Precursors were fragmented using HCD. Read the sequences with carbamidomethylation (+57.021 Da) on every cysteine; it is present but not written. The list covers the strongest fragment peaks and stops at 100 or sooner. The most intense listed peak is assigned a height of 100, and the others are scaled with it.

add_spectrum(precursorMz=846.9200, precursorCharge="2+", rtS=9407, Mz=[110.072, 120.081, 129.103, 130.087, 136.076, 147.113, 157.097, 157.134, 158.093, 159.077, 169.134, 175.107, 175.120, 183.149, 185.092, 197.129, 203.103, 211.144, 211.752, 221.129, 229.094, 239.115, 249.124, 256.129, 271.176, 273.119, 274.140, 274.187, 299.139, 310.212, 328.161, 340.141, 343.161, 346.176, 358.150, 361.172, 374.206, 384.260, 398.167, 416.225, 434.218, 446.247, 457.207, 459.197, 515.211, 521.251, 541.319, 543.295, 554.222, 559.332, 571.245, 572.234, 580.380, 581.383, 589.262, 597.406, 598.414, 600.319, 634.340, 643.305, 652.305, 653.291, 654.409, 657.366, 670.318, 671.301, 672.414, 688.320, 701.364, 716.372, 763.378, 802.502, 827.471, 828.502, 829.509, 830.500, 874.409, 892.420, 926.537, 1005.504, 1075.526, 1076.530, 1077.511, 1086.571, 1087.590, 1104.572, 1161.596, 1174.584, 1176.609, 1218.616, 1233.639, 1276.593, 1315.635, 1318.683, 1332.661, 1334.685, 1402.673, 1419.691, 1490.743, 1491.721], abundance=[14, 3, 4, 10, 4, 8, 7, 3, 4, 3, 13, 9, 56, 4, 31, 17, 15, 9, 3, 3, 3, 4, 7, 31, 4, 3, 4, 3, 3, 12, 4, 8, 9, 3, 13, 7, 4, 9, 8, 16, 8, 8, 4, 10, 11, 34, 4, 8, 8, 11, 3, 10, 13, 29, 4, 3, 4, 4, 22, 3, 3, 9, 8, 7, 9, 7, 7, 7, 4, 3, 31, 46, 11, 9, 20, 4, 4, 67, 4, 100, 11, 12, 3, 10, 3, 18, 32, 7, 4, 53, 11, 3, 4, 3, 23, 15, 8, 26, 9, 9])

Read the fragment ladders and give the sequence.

For precursor m/z 846.9200 and charge 2+: neutral mass 1691.825 Da.

y series, C-terminal end first, starting from the mass of water plus a proton (19.018):
y1 175.120: +156.102 = R
y2 274.187: +99.067 = V
y3 434.218: +160.031 = C(+57.02)
y4 521.251: +87.033 = S
y5 634.340: +113.089 = L/I
y6 763.378: +129.038 = E
y7 892.420: +129.042 = E
y8 1005.504: +113.084 = L/I
y9 1104.572: +99.068 = V
y10 1161.596: +57.024 = G
y11 1218.616: +57.020 = G
y12 1332.661: +114.045 = N
y13 1419.691: +87.030 = S
The last y ion falls 273.14 short of MH+, which corresponds to an unread stretch

The b ions, taken from the N-terminus, build up from a proton (1.007):
b2 203.103: +202.096 = tentatively A + M, or T + T, order unknown
b3 274.140: +71.037 = A
b4 361.172: +87.032 = S
b ion 589.262: +228.090 = tentatively M + P, or N + N, order unknown

That gives [202.096]ASNGGVLEELSCVR; these steps do not settle the rest. I and L are not distinguished.

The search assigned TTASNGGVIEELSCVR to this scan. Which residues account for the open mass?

Gap 202.096 -> TT (202.095)
Whole peptide: calculated 1691.815 Da, measured 1691.825.

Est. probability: 99%
Fragment matches: y1 (175.120); y2 (274.187); y3 (434.218); y4 (521.251); y5 (634.340); y6 (763.378); y7 (892.420); y8 (1005.504); y9 (1104.572); y10 (1161.596); y11 (1218.616); y12 (1332.661); y13 (1419.691); b2 (203.103); b3 (274.140); b4 (361.172); b7 (589.262); y1-NH3 (158.093); y7-H2O (874.409); y9-H2O (1086.571); y12-NH3 (1315.635); y13-NH3 (1402.673); b2-H2O (185.092); b3-H2O (256.129); b4-H2O (343.161); b5-H2O (457.207); b6-NH3 (515.211); b7-H2O (571.245); b7-NH3 (572.234); b8-H2O (670.318); b8-NH3 (671.301); a2 (175.107); internal GV-CO (129.103); internal GV (157.097); internal AS (159.077); internal NGG (229.094); internal ASN (273.119); internal NGGV (328.161)